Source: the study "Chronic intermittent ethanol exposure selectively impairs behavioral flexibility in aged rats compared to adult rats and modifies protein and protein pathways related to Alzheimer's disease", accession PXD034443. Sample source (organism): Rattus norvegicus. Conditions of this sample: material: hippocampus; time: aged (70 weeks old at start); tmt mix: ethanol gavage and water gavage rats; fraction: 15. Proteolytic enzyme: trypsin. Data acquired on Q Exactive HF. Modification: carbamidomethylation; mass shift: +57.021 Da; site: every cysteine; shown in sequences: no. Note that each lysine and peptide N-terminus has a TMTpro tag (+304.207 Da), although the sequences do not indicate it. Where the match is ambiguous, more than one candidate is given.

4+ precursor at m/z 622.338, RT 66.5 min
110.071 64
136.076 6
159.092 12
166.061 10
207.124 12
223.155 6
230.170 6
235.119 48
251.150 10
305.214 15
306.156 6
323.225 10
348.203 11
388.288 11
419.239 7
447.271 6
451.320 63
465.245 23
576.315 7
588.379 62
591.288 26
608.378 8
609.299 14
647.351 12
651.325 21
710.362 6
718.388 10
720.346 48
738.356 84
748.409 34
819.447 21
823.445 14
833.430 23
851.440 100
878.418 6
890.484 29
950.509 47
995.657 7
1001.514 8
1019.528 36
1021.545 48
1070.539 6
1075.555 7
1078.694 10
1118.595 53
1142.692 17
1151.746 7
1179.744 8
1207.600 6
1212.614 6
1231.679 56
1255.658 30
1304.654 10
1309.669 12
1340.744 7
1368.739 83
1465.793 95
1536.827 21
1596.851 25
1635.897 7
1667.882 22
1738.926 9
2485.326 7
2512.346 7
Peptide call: CWSLVAPHLVEAACHK (prob. 0.99)
Modifications: only the fixed ones
Molecular formula: C99[13C]14H178N26[15N]4O28S2
Monoisotopic mass: 2485.3219 Da
Matched intensity: 86%
Bonds covered: 15 of 15
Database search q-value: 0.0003
Peak assignments: 110.071 immonium H; 159.092 immonium W; 207.124 internal-PH-28; 223.155 internal-HL-28; 235.119 internal-PH; 251.150 internal-HL; 305.214 whole tag; 306.156 internal-APH; 348.203 internal-PHL; 419.239 internal-APHL; 447.271 internal-PHLV; 451.320 y1; 465.245 b1; 576.315 internal-PHLVE; 588.379 y2; 647.351 internal-PHLVEA; 651.325 b2; 710.362 a3; 720.346 b3-18; 738.356 b3; 748.409 y3; 819.447 y4; 823.445 a4; 833.430 b4-18; 851.440 b4; 890.484 y5; 950.509 b5; 1001.514 y6-18; 1019.528 y6; 1021.545 b6; 1118.595 b7; 1231.679 y8; 1255.658 b8; 1340.744 a9; 1368.739 b9; 1465.793 y10; 1536.827 y11; 1596.851 b11; 1635.897 y12; 1667.882 b12; 1738.926 b13